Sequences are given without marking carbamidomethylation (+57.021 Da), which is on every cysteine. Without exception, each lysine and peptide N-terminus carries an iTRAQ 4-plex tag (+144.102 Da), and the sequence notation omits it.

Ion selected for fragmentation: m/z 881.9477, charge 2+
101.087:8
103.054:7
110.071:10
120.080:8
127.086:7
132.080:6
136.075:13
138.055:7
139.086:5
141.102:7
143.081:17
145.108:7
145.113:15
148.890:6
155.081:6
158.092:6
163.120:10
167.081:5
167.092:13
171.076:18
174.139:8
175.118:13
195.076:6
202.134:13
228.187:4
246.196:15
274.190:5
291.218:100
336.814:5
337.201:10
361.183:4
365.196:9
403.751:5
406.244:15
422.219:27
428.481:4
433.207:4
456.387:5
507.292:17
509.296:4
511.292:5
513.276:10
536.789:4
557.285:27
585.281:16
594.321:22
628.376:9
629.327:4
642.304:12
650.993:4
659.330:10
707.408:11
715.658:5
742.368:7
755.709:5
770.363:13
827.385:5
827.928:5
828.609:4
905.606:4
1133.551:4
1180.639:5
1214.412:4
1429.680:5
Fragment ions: 136.075 -> Imm-Y, 174.139 -> a1, 202.134 -> b1, 274.190 -> y1-NH3, 291.218 -> y1, 337.201 -> a2, 365.196 -> b2, 406.244 -> y2, 422.219 -> b3, 507.292 -> y3, 557.285 -> a4, 585.281 -> b4, 594.321 -> y4, 642.304 -> b5, 707.408 -> y5, 742.368 -> a6, 770.363 -> b6, 827.385 -> b7
Peptide: GYGYGQGAGTLSTDK
Certainty: 0.99
Mods: only the fixed ones
Explained intensity: 50%
Backbone bonds with an ion: 12 of 14
Source protein: Cysteine and glycine-rich protein 1 (CSRP1, P21291)
Residues: 70-84
Species: Homo sapiens

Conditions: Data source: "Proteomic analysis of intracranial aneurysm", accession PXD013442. Taxonomy: Homo sapiens. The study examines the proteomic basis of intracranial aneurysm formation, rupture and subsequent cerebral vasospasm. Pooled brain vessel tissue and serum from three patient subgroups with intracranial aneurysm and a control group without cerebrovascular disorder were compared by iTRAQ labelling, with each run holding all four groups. Proteolysis: trypsin. The spectra come from LTQ Orbitrap, and fragmentation was by HCD.